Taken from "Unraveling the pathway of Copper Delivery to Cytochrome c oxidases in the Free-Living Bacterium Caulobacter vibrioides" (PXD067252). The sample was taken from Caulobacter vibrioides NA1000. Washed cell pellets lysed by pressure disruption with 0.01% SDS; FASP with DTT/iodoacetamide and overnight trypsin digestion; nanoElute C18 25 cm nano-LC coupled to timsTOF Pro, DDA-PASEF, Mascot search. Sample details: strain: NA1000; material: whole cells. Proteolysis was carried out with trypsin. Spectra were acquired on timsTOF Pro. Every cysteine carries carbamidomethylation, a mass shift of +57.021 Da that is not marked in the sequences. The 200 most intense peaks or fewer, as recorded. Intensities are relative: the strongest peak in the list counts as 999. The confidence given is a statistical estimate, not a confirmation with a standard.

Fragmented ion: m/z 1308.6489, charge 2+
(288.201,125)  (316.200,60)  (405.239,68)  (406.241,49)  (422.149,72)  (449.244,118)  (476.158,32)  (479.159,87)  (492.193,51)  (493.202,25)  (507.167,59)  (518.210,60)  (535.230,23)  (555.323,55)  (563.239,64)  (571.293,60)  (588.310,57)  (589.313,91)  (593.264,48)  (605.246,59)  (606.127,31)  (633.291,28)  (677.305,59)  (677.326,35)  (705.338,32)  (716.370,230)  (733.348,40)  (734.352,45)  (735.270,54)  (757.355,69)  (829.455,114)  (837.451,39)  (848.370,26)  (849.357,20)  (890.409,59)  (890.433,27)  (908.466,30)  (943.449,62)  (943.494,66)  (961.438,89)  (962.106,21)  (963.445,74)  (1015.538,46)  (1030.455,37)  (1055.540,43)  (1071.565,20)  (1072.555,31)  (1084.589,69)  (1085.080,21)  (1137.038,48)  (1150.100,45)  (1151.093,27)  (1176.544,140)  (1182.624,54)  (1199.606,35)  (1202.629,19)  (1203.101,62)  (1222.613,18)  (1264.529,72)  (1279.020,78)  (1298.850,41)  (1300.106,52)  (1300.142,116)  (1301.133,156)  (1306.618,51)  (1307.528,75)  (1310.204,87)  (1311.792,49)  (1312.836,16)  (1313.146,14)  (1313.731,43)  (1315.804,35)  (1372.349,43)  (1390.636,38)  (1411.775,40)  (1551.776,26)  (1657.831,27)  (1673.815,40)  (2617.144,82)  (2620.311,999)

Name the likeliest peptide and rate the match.
SACMIGLDLSGAQLQGANLQNADLR
Assignment confidence: 99%

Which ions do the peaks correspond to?
y2 at 288.201, b5 at 563.239, y5-NH3 at 571.293, y5 at 588.310, y6 at 716.370, b7 at 733.348, y7 at 829.455, b8 at 848.370, b9-H2O at 943.449, y8 at 943.494, b9 at 961.438, b10-H2O at 1030.455, y10 at 1071.565, b12 at 1176.544, y11 at 1199.606, prec-NH3++ at 1300.142, y15-NH3 at 1551.776, b17 at 1673.815

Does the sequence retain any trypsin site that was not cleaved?
Missed cleavages: none.

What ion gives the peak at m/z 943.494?
m/z 943.494 is identified as y8, representing the last 8 residues (NLQNADLR), charge 1+.